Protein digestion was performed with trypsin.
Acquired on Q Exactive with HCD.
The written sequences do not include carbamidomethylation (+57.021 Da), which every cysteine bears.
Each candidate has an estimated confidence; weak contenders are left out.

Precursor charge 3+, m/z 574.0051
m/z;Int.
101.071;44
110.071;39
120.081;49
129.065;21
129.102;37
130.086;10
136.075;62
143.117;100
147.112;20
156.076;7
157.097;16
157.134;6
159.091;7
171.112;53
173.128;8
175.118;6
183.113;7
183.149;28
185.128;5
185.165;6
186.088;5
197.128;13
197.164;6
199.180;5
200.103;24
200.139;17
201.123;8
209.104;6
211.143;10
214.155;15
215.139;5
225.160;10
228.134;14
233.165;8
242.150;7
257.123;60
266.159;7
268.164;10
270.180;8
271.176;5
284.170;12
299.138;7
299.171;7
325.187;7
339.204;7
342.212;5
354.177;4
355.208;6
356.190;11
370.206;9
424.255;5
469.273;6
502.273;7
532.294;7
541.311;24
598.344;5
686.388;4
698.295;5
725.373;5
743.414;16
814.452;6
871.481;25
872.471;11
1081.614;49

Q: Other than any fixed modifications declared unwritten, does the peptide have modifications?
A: No modification to report.

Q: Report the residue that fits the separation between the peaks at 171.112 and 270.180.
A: Measured gap 99.068 versus residue mass 99.068: a match to valine (V).

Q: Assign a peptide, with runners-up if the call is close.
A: GIVGAQIPLGAGLAFAHK
Confidence: 99%

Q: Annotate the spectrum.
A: 101.07 Q immonium; 110.07 H immonium; 120.08 F immonium; 129.07 internal-GA; 129.10 y1-H2O; 130.09 y1-NH3; 143.12 a2; 147.11 y1; 157.10 internal-VG; 157.13 internal-LA-CO; 171.11 b2; 183.15 internal-IP-CO; 185.13 internal-LA; 186.09 internal-GAG; 200.10 internal-AQ; 209.10 internal-AH; 211.14 internal-IP; 214.16 internal-QI-CO; 228.13 internal-VGA; 242.15 internal-QI; 257.12 internal-GAQ; 266.16 y2-H2O; 268.16 internal-PLG; 270.18 b3; 284.17 y2; 299.17 internal-LGAG; 339.20 internal-QIP; 355.21 y3; 356.19 internal-VGAQ; 370.21 internal-GAQI; 502.27 y4; 541.31 y11++; 686.39 y6; 743.41 y7; 814.45 y8; 871.48 y9; 1081.61 y11

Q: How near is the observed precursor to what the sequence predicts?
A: We calculate m/z 574.0017, so the error is +6.0 ppm.

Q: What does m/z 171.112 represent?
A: mz=171.112; ion=b2; description=the first 2 residues (GI), charge 1+

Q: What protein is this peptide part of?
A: Pyruvate dehydrogenase E1 component subunit alpha (DASC09_014810, A0AAV5QHQ6, Saccharomycopsis crataegensis), residues 167 to 184.